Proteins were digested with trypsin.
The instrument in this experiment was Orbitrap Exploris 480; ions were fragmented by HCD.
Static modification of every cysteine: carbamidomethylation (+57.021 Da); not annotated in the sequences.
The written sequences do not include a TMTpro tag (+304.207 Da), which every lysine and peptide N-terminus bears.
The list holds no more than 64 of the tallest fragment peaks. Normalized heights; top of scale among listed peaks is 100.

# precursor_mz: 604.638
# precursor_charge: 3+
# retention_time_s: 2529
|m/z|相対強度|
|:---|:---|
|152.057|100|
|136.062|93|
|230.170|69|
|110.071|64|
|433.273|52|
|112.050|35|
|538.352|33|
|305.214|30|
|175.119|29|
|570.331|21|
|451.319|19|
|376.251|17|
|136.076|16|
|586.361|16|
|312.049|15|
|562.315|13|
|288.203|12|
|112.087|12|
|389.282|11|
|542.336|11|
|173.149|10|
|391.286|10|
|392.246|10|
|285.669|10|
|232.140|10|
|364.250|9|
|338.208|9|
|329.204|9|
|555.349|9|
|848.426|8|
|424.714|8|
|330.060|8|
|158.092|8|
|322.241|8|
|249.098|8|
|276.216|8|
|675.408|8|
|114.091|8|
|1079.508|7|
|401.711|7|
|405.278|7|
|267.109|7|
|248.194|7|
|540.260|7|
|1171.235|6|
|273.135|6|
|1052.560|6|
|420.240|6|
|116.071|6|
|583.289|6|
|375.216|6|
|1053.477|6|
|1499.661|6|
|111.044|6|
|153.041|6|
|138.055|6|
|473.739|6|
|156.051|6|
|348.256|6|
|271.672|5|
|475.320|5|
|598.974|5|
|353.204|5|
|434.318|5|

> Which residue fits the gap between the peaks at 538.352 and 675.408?
The spacing comes out at 137.056. That corresponds to histidine (H), residue mass 137.059.

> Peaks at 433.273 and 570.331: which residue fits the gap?
The spacing of 137.058 matches histidine (H), whose residue mass is 137.059.

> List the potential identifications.
QHYN[Deamidated]CEHSK (0.99)

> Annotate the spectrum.
451.319 is y(1) | 538.352 is y(2) | 675.408 is y(3) | 338.208 is y(3)²⁺ | 1079.508 is y(6) | 540.260 is y(6)²⁺ | 433.273 is b(1) | 570.331 is b(2) | 285.669 is b(2)²⁺ | 848.426 is b(4) | 424.714 is b(4)²⁺ | 329.204 is y(3)-H2O²⁺ | 473.739 is y(5)-H2O²⁺ | 405.278 is a(1) | 542.336 is a(2) | 110.071 is H immonium | 136.076 is Y immonium | 305.214 is tag ion

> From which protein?
Serpin H1 (SERPINH1, P50454), residues 152 to 160.

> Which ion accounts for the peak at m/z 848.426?
m/z 848.426 is b(4): the first 4 residues (QHYN), charge 1+.

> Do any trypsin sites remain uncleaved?
Zero.

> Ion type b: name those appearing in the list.
b1, b2 and b4.